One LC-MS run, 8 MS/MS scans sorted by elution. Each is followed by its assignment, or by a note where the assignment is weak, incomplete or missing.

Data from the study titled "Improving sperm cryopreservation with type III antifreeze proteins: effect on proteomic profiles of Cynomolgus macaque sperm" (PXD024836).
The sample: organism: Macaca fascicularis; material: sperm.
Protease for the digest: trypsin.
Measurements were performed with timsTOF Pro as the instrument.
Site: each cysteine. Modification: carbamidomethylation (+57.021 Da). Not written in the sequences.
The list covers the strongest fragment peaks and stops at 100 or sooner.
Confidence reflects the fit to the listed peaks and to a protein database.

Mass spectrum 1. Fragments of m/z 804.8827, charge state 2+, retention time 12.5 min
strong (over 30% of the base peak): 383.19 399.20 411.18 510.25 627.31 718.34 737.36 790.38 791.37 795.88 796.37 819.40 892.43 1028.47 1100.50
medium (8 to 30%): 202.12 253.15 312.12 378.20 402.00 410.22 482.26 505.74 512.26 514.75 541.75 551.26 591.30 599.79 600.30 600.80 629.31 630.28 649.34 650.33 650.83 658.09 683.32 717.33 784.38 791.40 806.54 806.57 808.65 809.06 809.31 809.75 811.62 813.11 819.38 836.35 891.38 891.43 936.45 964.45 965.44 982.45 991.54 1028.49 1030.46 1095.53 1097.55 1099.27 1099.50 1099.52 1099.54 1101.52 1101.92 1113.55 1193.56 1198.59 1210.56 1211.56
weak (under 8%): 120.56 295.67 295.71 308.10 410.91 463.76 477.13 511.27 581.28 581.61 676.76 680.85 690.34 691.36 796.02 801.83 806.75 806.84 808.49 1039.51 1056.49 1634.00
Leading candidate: (pyro)-EAEVVAHTYLDSHR (0.75); else other (0.25)
Labelled peaks:
312.12	b3
383.19	a4
399.20	y3
411.18	b4
505.74	y8-H2O++
510.25	b5
514.75	y8++
541.75	y9-NH3++
581.28	b6
599.79	y10++
627.31	y5
649.34	y11++
718.34	b7
790.38	y6
791.40	a8
795.88	parent-H2O++
796.37	parent-NH3++
819.40	b8
891.43	y7
964.45	b9-H2O
982.45	b9
1028.49	y8
1095.53	b10
1099.52	y9
1198.59	y10
1210.56	b11

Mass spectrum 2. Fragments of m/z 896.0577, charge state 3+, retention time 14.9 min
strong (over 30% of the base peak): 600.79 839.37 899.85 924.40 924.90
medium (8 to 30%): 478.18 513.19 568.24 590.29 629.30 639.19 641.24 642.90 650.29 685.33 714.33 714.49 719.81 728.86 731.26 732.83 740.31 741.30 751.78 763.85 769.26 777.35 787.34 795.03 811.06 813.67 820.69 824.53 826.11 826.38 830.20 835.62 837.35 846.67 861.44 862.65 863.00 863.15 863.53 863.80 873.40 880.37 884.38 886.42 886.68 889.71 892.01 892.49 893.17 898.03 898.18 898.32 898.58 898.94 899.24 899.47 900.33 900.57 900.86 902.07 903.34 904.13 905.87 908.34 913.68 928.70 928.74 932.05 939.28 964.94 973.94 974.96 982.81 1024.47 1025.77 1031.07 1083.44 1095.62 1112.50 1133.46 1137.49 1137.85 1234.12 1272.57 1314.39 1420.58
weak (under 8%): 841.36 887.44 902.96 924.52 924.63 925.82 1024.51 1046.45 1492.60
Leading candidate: SQCHQVVPPQSSFASCVHGQCGTK (0.90)
Precursor error: -12.4 ppm; Share of listed intensity explained: 24%
Labelled peaks:
513.19	b4
641.24	b5
650.29	y6
719.81	y13++
732.83	b13-H2O++
740.31	b6
777.35	b14++
787.34	y7
839.37	b7
886.42	y8
924.40	y17++
924.90	y17++ 13C
964.94	y18-H2O++
973.94	y18++
1046.45	y9
1133.46	y10
1420.58	y13-H2O

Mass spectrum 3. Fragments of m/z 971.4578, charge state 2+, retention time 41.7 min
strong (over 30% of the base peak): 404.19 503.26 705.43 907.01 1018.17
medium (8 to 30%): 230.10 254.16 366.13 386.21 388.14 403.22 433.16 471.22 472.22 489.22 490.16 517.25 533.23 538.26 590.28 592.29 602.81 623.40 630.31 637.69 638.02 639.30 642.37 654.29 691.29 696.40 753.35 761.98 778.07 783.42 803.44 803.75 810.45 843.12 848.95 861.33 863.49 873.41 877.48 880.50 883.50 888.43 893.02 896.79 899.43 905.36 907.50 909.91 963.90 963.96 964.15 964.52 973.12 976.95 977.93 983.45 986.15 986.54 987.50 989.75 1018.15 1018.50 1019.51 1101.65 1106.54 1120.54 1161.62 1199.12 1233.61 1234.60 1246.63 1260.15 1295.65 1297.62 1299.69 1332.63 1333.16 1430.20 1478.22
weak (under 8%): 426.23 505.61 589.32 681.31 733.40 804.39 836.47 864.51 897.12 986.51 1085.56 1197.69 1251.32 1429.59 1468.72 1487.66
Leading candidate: GSGSLSGYLSQDTVSVPCK (0.65); else other (0.35)
Labelled peaks:
404.19	y3
471.22	b6-H2O
489.22	b6
503.26	y4
517.25	y9++
590.28	y5
691.29	b8-H2O
804.39	b9-H2O
899.43	y17++
1120.54	y10
1233.61	y11

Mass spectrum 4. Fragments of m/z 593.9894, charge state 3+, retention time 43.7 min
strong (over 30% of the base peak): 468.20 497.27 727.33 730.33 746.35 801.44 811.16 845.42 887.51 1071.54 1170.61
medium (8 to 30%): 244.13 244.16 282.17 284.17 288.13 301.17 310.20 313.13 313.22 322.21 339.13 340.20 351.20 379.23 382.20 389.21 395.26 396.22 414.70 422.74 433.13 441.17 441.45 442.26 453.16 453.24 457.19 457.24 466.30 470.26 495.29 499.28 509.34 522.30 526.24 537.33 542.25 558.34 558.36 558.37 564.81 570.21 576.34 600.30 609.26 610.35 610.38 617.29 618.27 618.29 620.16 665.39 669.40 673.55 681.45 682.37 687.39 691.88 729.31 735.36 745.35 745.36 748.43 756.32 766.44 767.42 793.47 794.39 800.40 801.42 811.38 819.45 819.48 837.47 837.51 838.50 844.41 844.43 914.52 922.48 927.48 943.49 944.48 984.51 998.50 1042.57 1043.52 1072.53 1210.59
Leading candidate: TAAVGPLVGAVVQGTNST(-h2o)R (0.35); else TAAVGPLVGAVVQGT(-h2o)NSTR (0.30); else TAAVGPLVGAVVQGTNS(-h2o)TR (0.25); else other (0.10)
The peaks do not settle the modification site.
Labelled peaks (best match):
244.13	b3
497.27	b6
610.35	b7
617.29	y6
682.37	y14-NH3++
745.35	y7
748.43	b9-H2O
766.44	b9
837.47	b10
844.41	y8
943.49	y9
1071.54	y11
1170.61	y12

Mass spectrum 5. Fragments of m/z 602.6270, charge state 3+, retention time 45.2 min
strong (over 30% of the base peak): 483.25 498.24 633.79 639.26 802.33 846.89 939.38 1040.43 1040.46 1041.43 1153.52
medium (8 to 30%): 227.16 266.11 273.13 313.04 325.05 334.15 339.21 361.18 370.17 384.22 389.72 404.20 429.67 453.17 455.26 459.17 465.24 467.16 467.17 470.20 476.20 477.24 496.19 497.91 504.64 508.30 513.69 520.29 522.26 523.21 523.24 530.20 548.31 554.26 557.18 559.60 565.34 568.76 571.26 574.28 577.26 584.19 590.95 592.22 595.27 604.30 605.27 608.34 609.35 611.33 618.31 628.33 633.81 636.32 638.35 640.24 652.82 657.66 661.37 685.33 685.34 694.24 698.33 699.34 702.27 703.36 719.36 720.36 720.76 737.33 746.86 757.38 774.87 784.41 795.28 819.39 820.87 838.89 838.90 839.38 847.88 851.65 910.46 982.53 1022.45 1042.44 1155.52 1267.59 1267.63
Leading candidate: IGSGPQLLTHYYDDAR (0.99)
Precursor error: -8.4 ppm; Share of listed intensity explained: 30%
Labelled peaks:
361.18	y3
370.17	SGPQ internal
459.17	y4-NH3
470.20	y7++
476.20	y4
522.26	b6-H2O
523.24	b6-NH3
557.18	YYDD internal
577.26	y9++
633.81	y10++
636.32	b7-NH3
639.26	y5
774.87	y13++
802.33	y6
846.89	y15++
939.38	y7
1040.43	y8
1153.52	y9

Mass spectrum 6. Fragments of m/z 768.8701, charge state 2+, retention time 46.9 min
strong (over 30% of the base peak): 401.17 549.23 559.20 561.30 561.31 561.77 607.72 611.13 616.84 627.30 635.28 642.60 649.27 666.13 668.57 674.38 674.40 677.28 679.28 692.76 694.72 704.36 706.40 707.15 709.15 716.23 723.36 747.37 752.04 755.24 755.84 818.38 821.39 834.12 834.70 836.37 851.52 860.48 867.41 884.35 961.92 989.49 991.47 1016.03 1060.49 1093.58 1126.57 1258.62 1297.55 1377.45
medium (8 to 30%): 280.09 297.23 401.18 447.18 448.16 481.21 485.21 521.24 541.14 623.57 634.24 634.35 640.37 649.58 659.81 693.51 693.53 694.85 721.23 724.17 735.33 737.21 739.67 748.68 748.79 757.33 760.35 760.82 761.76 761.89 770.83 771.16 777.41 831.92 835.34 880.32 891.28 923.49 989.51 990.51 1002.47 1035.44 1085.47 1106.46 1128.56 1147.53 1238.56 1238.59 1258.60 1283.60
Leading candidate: SPTDFEWLK(carb)QSR (0.40); else other (0.60)
Labelled peaks:
401.17	b4
561.31	y4
674.40	y5
677.28	b6
760.35	parent-NH3++
860.48	y6
989.51	y7
990.51	y7 13C
1147.53	b9

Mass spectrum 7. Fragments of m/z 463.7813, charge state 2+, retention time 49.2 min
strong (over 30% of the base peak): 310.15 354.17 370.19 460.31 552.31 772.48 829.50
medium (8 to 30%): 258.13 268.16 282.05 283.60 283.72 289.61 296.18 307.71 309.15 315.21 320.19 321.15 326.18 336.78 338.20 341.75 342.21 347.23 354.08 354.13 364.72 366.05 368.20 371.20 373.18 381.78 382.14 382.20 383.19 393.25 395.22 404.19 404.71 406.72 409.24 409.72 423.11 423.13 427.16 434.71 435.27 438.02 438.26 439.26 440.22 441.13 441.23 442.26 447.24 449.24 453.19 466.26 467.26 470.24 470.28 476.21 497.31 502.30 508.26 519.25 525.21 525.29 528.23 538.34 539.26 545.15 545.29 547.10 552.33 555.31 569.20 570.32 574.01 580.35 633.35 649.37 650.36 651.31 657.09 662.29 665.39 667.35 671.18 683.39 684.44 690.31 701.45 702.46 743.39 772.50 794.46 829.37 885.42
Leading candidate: PGAQILSIK (0.99)
Precursor error: -12.5 ppm; Share of listed intensity explained: 20%
Labelled peaks:
326.18	a4
347.23	y3
354.17	b4
439.26	a5
449.24	b5-H2O
460.31	y4
467.26	b5
580.35	b6
649.37	b7-H2O
701.45	y6
772.50	y7
829.50	y8

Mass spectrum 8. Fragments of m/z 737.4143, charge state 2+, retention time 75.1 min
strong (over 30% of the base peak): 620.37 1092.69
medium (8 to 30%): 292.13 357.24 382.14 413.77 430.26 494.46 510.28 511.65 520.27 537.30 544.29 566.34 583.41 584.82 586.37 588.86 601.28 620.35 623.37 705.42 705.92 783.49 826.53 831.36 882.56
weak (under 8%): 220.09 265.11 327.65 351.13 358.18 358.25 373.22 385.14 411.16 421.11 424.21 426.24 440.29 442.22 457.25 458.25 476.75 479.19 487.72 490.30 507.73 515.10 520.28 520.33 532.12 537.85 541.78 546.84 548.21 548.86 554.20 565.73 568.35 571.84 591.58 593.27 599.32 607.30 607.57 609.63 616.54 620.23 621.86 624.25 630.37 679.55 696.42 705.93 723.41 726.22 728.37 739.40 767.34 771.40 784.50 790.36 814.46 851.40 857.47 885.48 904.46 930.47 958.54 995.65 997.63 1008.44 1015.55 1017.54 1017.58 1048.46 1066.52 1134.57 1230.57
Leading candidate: SFM(ox)PIVAELIPLK (0.99)
Precursor error: -11.7 ppm; Share of listed intensity explained: 31%
Labelled peaks:
357.24	y3
358.18	M(ox)PI internal
382.14	b3
479.19	b4
537.85	y10-H2O++
583.41	y5
620.37	y11++
705.42	parent-CH4SO++
705.92	parent-CH4SO++ 13C
783.49	y7
882.56	y8
995.65	y9
1092.69	y10